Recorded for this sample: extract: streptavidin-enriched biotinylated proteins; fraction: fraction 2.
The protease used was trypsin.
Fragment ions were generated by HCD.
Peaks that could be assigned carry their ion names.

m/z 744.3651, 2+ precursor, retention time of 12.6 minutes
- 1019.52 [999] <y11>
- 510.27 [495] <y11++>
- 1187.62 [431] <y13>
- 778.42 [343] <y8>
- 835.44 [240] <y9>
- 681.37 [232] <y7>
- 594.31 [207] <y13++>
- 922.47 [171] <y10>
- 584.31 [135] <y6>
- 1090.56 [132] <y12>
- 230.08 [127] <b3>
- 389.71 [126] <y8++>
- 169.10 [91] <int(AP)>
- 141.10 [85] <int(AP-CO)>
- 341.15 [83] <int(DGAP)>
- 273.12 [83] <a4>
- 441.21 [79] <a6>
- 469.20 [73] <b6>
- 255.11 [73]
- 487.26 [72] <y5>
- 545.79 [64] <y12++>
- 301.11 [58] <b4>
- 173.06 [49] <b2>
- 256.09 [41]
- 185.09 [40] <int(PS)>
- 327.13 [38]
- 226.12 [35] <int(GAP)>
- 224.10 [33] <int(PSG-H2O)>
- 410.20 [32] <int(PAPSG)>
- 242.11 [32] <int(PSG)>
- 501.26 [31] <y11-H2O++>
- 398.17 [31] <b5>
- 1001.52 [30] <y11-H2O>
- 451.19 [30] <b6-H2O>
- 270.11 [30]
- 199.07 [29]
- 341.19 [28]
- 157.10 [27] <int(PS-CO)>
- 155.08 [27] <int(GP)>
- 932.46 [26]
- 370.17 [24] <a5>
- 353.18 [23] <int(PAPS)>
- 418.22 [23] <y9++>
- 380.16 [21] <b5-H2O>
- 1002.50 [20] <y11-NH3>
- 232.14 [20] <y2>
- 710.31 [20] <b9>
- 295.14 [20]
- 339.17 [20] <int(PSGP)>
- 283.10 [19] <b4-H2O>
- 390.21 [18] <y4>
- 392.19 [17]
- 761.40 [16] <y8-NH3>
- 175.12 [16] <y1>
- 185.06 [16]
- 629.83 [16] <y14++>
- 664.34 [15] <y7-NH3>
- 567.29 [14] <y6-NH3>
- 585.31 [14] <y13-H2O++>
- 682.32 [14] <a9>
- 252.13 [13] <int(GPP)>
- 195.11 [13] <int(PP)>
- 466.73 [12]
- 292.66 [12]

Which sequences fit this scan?
GDGAPAPSGPPPPGTGR (prob. 99%)

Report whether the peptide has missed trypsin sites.
No.

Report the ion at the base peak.
The annotation at m/z 1019.52 is y11, which stands for the last 11 residues (PSGPPPPGTGR), charge 1+.

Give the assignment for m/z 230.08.
For m/z 230.08, the assignment is b3: the first 3 residues (GDG), charge 1+.

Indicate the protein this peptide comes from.
Receptor expression-enhancing protein 1 (Reep1, Q8BGH4), residues 161 to 177.